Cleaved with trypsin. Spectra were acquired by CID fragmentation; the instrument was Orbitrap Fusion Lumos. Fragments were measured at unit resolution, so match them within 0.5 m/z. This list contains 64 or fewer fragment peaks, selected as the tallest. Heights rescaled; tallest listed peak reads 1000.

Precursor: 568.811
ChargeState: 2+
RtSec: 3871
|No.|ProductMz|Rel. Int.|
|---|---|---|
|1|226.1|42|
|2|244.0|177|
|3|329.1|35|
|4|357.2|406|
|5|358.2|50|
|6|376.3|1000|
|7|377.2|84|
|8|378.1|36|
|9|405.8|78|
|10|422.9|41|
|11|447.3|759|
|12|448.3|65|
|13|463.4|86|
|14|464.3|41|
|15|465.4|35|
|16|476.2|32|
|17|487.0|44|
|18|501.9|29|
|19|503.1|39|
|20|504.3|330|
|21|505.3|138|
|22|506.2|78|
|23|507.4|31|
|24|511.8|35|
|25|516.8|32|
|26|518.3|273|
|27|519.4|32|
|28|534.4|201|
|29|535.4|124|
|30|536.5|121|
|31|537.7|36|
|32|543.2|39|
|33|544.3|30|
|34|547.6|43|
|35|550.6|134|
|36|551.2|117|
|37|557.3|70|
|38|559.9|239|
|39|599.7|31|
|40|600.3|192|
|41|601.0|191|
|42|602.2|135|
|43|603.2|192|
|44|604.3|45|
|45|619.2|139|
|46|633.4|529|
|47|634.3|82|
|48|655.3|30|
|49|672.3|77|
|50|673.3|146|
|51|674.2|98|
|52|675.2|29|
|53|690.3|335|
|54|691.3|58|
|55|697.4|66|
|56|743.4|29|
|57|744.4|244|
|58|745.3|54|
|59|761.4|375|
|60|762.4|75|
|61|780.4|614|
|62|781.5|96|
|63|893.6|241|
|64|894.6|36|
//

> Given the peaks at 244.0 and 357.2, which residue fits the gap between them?
Subtraction gives 113.2, which matches the residue mass of leucine or isoleucine (L/I) (113.1).

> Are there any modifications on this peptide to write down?
Yes. To report: a TMT 6/10/11-plex tag on K8.

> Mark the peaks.
b2-H2O 226.1, b2 244.0, b3 357.2, y1 376.3, y1 iso1 377.2, y2 447.3, y2 iso1 448.3, b4 504.3, b4 iso1 505.3, y7++ 511.8, y3 518.3, y3 iso1 519.4, prec-H2O++ 559.9, b5 619.2, y4 633.4, y4 iso1 634.3, b6-H2O 672.3, b6-NH3 673.3, b6 690.3, b6 iso1 691.3, b7-H2O 743.4, b7-NH3 744.4, b7-NH3 iso1 745.3, b7 761.4, y5 780.4, y5 iso1 781.5, y6 893.6, y6 iso1 894.6

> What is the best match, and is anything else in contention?
NELFDAAK(tmt) (99%)

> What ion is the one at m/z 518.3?
m/z 518.3 = y3; the last 3 residues (AAK), charge 1+.

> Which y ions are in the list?
y1, y2, y3, y4, y5, y6 and y7.

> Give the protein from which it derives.
ATP-dependent RNA helicase DHX30 (DHX30, Q7L2E3), residues 131 to 138.

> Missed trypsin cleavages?
No missed sites.